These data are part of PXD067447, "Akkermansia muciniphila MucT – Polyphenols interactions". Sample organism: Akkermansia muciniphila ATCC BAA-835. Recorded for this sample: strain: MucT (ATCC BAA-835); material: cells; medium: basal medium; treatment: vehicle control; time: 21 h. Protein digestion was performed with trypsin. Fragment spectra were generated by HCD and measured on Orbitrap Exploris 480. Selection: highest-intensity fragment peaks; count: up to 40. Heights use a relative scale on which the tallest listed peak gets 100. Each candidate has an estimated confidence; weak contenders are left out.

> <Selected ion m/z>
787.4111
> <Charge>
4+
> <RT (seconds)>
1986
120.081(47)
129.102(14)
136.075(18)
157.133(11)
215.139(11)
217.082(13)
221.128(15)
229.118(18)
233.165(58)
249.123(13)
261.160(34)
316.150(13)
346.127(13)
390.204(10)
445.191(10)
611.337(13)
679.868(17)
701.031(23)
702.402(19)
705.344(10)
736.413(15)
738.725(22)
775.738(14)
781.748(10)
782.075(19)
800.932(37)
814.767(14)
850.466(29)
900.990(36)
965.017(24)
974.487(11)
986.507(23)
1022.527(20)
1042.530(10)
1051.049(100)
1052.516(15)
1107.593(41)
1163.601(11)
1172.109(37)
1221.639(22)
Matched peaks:
120.081 immonium F
129.102 y1-H2O+
136.075 immonium Y
217.082 int. ES
229.118 int. EV
233.165 a2+
261.160 b2+
316.150 int. SEV
346.127 int. ESE
390.204 b3+
445.191 int. ESEV
611.337 y11++
679.868 y12++
701.031 y19+++
705.344 b6+
736.413 y13++
738.725 y20+++
781.748 y21+++
800.932 y14++
814.767 y22+++
850.466 y15++
900.990 y16++
965.017 y17++
1022.527 y18++
1042.530 y19-NH3++
1051.049 y19++
1107.593 y20++
1163.601 y21-NH3++
1172.109 y21++
1221.639 y22++
Putative IDs: {"LFESEVVEIGDQTVEIHGIAREAGYRTK": "99%"}
Mods: none
Elemental formula: C138H220N38O46
Precursor mass error: +3.5 ppm
Bond coverage: 14 of 27
Protein match: Transcription termination/antitermination protein NusA (nusA, B2UQQ4)
Location: 212-239
Organism: Akkermansia muciniphila
Order taken from the database: L1-F2, S4-V6, G18-K28